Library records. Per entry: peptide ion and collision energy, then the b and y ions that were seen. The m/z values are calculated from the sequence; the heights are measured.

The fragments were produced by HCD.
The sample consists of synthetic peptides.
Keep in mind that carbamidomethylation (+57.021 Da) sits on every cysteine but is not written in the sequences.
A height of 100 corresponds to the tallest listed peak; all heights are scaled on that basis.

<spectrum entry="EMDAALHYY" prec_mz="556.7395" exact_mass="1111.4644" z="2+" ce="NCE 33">
<mass>182.081 261.090 333.666 345.145 376.117 482.203 518.192 595.287 631.276 666.325 737.362 768.334 852.389 983.429</mass>
<rel_int>14.28 6.59 1.10 26.37 4.39 100.00 1.10 32.96 3.30 46.14 21.97 1.10 37.35 2.20</rel_int>
<ann>"y(1)" "b(2)" "y(5)++" "y(2)" "b(3)" "y(3)" "b(5)" "y(4)" "b(6)" "y(5)" "y(6)" "b(7)" "y(7)" "y(8)"</ann>
</spectrum>

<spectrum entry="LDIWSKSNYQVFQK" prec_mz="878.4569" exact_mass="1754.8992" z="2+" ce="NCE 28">
<mass>147.113 229.118 275.171 342.202 422.240 521.308 528.282 571.304 614.820 615.314 618.306 649.367 667.841 707.859 743.409 764.401 812.430 821.915 830.441 926.473 944.484 1013.505 1107.547 1141.600 1228.632 1235.605 1334.674 1414.711 1481.742</mass>
<rel_int>14.00 16.00 29.00 47.00 60.01 28.00 23.00 11.00 18.01 24.00 17.00 11.00 10.00 75.00 8.00 100.00 16.00 18.99 10.00 24.00 8.00 83.98 12.00 32.01 71.00 12.00 21.00 20.00 8.00</rel_int>
<ann>"y(1)" "b(2)" "y(2)" "b(3)" "y(3)" "y(4)" "b(4)" "y(9)++" "y(10)++" "b(5)" "b(10)++" "y(5)" "b(11)++" "y(11)++" "b(6)" "y(12)++" "y(6)" "y(13)++" "b(7)" "y(7)" "b(8)" "y(8)" "b(9)" "y(9)" "y(10)" "b(10)" "b(11)" "y(11)" "b(12)"</ann>
</spectrum>

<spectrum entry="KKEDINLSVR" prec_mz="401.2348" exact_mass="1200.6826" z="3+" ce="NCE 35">
<mass>129.102 175.119 237.655 251.137 257.197 274.187 307.679 361.219 474.303 501.267 588.346 614.351 728.394 945.500</mass>
<rel_int>21.00 45.00 2.00 5.00 4.00 25.00 2.00 100.00 58.01 23.00 26.00 8.00 8.00 2.00</rel_int>
<ann>"b(2)++" "y(1)" "y(4)++" "b(4)++" "b(2)" "y(2)" "b(5)++" "y(3)" "y(4)" "b(4)" "y(5)" "b(5)" "b(6)" "y(8)"</ann>
</spectrum>

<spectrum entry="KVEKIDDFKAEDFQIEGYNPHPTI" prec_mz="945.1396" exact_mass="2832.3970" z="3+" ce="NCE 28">
<mass>228.171 233.150 330.202 357.213 467.261 485.308 552.308 564.314 587.827 598.392 652.348 678.357 709.862 713.419 783.396 828.446 841.420 847.425 898.442 903.967 929.952 968.489 975.515 996.999 1027.484 1078.531 1103.609 1118.513 1135.552 1140.568 1175.055 1239.103 1252.608 1268.627 1303.689 1353.158 1415.695 1418.716</mass>
<rel_int>5.00 10.00 100.00 30.00 15.00 25.00 15.00 45.00 20.00 20.00 20.00 15.00 39.99 15.00 35.01 30.00 10.00 89.99 60.01 54.98 10.00 25.00 25.00 10.00 75.00 15.00 10.00 10.00 30.00 45.00 10.00 15.00 35.01 10.00 5.00 5.00 10.00 5.00</rel_int>
<ann>"b(2)" "y(2)" "y(3)" "b(3)" "y(4)" "b(4)" "b(9)++" "y(5)" "b(10)++" "b(5)" "b(11)++" "y(6)" "b(12)++" "b(6)" "b(13)++" "b(7)" "y(7)" "b(14)++" "y(8)" "b(15)++" "y(16)++" "b(16)++" "b(8)" "b(17)++" "y(9)" "b(18)++" "b(9)" "y(19)++" "b(19)++" "y(10)" "y(20)++" "y(21)++" "b(21)++" "y(11)" "b(11)" "y(23)++" "y(12)" "b(12)"</ann>
</spectrum>

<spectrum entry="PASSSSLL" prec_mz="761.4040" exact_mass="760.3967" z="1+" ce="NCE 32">
<mass>169.097 245.186 256.129 343.161 430.193 506.282 517.225 593.314 630.309</mass>
<rel_int>73.00 10.00 100.00 66.02 38.99 7.00 47.00 6.00 41.99</rel_int>
<ann>"b(2)" "y(2)" "b(3)" "b(4)" "b(5)" "y(5)" "b(6)" "y(6)" "b(7)"</ann>
</spectrum>

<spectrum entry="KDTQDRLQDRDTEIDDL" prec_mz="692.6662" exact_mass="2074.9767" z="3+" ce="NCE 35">
<mass>132.102 244.129 247.129 475.240 550.770 588.262 628.821 686.334 736.858 744.868 801.379 802.382 857.921 866.411 915.435 916.935 972.948 974.448 976.458 1100.533 1256.634</mass>
<rel_int>89.88 17.39 63.77 2.90 7.25 15.94 8.70 40.59 14.49 23.20 100.00 31.88 23.20 8.70 89.88 44.94 100.00 71.02 14.49 10.15 5.80</rel_int>
<ann>"y(1)" "b(2)" "y(2)" "y(4)" "b(9)++" "b(5)" "b(10)++" "b(11)++" "b(12)++" "y(12)++" "b(13)++" "y(13)++" "b(14)++" "y(14)++" "b(15)++" "y(15)++" "b(16)++" "y(16)++" "y(8)" "b(9)" "b(10)"</ann>
</spectrum>

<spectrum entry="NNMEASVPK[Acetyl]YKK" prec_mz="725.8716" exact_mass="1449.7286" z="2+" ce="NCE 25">
<mass>147.113 229.093 275.208 360.134 438.271 489.176 546.308 560.213 608.377 611.829 647.245 668.850 705.429 746.314 804.498 891.530 962.567 1091.609 1176.535 1222.650</mass>
<rel_int>6.00 64.99 6.00 35.01 8.00 25.00 2.00 9.00 2.00 33.01 5.00 21.00 100.00 4.00 18.01 46.00 74.02 68.02 2.00 33.01</rel_int>
<ann>"y(1)" "b(2)" "y(2)" "b(3)" "y(3)" "b(4)" "y(9)++" "b(5)" "y(4)" "y(10)++" "b(6)" "y(11)++" "y(5)" "b(7)" "y(6)" "y(7)" "y(8)" "y(9)" "b(10)" "y(10)"</ann>
</spectrum>

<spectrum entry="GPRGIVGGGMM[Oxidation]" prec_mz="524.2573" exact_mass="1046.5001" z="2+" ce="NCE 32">
<mass>166.053 297.094 311.183 354.115 411.137 468.158 481.288 567.227 580.357 637.378 694.399 751.421 882.461</mass>
<rel_int>100.00 15.00 2.00 4.00 2.00 6.00 8.00 3.00 18.99 8.00 13.00 37.01 45.00</rel_int>
<ann>"y(1)" "y(2)" "b(3)" "y(3)" "y(4)" "y(5)" "b(5)" "y(6)" "b(6)" "b(7)" "b(8)" "b(9)" "b(10)"</ann>
</spectrum>

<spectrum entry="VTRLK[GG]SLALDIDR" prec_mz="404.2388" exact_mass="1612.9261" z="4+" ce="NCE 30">
<mass>175.119 201.123 202.119 259.632 290.146 316.174 356.727 357.224 400.243 403.230 456.785 470.309 492.303 518.257 631.341 702.378 712.446 799.478 912.562 983.600</mass>
<rel_int>36.01 27.00 4.00 2.00 47.00 2.00 2.00 7.00 3.00 56.98 6.00 7.00 9.00 100.00 15.00 6.00 11.00 7.00 6.00 5.00</rel_int>
<ann>"y(1)" "b(2)" "y(3)++" "y(4)++" "y(2)" "y(5)++" "b(5)++" "b(3)" "b(6)++" "y(3)" "b(7)++" "b(4)" "b(8)++" "y(4)" "y(5)" "y(6)" "b(5)" "b(6)" "b(7)" "b(8)"</ann>
</spectrum>

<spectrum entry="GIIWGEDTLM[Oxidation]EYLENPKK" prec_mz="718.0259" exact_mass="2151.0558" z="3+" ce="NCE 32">
<mass>147.113 171.113 275.208 284.197 372.261 470.276 486.303 584.289 615.346 640.831 691.355 728.430 748.869 813.390 841.901 891.493 934.940 991.482 1020.536 1167.571 1280.656 1381.703 1496.730 1625.773 1682.794</mass>
<rel_int>17.02 72.36 11.70 45.75 73.39 15.95 45.75 11.70 39.36 10.64 13.83 48.93 18.09 8.51 100.00 48.93 89.36 10.64 53.17 54.25 17.02 12.77 10.64 3.19 7.45</rel_int>
<ann>"y(1)" "b(2)" "y(2)" "b(3)" "y(3)" "b(4)" "y(4)" "y(9)++" "y(5)" "y(10)++" "y(11)++" "y(6)" "y(12)++" "y(13)++" "y(14)++" "y(7)" "y(15)++" "y(16)++" "y(8)" "y(9)" "y(10)" "y(11)" "y(12)" "y(13)" "y(14)"</ann>
</spectrum>

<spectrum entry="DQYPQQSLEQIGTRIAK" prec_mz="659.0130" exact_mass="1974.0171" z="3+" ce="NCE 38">
<mass>147.113 218.150 244.093 331.234 407.156 487.335 588.383 645.404 672.386 736.415 758.488 784.941 866.473 886.547 1015.589 1128.674 1215.706 1343.764 1471.823</mass>
<rel_int>11.00 6.00 100.00 1.00 5.00 2.00 5.00 47.00 4.00 4.00 23.00 22.00 5.00 21.00 21.00 12.00 27.00 20.00 2.00</rel_int>
<ann>"y(1)" "y(2)" "b(2)" "y(3)" "b(3)" "y(4)" "y(5)" "y(6)" "y(12)++" "y(13)++" "y(7)" "y(14)++" "y(15)++" "y(8)" "y(9)" "y(10)" "y(11)" "y(12)" "y(13)"</ann>
</spectrum>

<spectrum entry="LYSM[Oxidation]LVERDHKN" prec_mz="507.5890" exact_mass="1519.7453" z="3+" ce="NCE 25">
<mass>133.061 261.156 277.155 398.215 505.773 579.290 622.806 694.853 704.338</mass>
<rel_int>2.00 2.00 11.00 4.00 2.00 4.00 100.00 4.00 46.00</rel_int>
<ann>"y(1)" "y(2)" "b(2)" "y(3)" "y(8)++" "y(9)++" "y(10)++" "b(11)++" "y(11)++"</ann>
</spectrum>